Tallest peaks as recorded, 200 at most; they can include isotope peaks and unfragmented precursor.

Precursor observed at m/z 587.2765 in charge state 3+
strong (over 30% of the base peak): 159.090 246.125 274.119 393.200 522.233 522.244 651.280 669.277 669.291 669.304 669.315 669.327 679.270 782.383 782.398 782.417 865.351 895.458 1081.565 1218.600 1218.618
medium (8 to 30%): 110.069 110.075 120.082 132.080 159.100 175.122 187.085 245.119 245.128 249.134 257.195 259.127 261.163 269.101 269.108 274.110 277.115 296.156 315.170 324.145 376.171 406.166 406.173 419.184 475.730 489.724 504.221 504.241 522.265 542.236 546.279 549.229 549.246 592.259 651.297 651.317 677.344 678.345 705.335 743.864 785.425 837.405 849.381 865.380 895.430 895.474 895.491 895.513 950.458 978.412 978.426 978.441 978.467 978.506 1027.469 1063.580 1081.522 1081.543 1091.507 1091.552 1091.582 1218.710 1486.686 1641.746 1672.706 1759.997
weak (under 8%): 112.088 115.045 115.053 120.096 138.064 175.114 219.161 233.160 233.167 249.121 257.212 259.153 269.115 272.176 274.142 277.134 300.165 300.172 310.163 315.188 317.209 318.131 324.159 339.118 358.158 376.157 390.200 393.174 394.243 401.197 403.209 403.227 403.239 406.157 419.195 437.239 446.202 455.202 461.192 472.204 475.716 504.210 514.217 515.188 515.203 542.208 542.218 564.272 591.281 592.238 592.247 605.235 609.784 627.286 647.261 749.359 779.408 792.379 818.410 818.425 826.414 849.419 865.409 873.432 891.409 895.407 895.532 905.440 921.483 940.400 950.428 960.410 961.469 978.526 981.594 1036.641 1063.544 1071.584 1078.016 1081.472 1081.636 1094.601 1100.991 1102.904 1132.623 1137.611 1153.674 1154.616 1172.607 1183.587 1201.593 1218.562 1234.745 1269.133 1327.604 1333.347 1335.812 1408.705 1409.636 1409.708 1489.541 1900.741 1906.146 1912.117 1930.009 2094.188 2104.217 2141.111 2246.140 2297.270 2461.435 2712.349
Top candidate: SWMHHWLLFEMSR (prob. 0.99)
Molecular formula: C82H114N22O18S2
Precursor error: -2.6 ppm
Matched intensity: 42%
Bonds covered: 10 of 12
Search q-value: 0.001
Species: Homo sapiens
Stretches of unproven order: S1-W2, M11-S12
Assigned peaks: 110.069 imm H; 112.088 imm R-NH3; 120.082 imm F; 159.090 imm W; 175.122 y1+; 233.167 internal-LF-CO; 245.128 y2-NH3+; 246.125 a2+; 249.121 internal-FE-CO; 261.163 internal-LF; 269.108 internal-MH; 272.176 internal-WL-CO; 274.119 b2+; 277.115 internal-FE; 296.156 internal-HW-CO; 300.172 internal-WL; 318.131 internal-WM; 324.145 internal-HW; 376.171 y3-NH3+; 390.200 internal-LFE; 393.200 y3+; 406.166 internal-MHH; 489.724 b7++; 504.221 y4-H2O+; 514.217 a4+; 522.233 y4+; 542.218 b4+; 546.279 b8++; 592.247 internal-WMHH; 609.784 y9++; 651.280 a5+; 651.297 y5-H2O+; 669.304 y5+; 669.327 y10-H2O++; 678.345 y10++; 679.270 b5+; 743.864 y11++; 782.383 y6+; 865.351 b6+; 895.474 y7+; 950.458 a7+; 960.410 b7-H2O+; 978.441 b7+; 1063.544 a8+; 1063.580 y8-H2O+; 1081.543 y8+; 1091.507 b8+; 1201.593 y9-NH3+; 1218.600 y9+; 1486.686 y11+

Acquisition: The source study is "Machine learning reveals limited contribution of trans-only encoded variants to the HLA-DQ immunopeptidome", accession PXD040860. Sample origin: Homo sapiens. Recorded for this sample: run type: fraction series; strain: IHW09004; material: HLA-homozygous B lymphoblastoid cells; medium: RPMI with 15% fetal bovine serum and sodium pyruvate; extract: HLA-DQ-bound peptides (SPVL3 antibody affinity eluate); fraction: RP-HPLC fraction 26. Protease treatment was omitted before the peptides were measured. The instrument was TripleTOF 5600.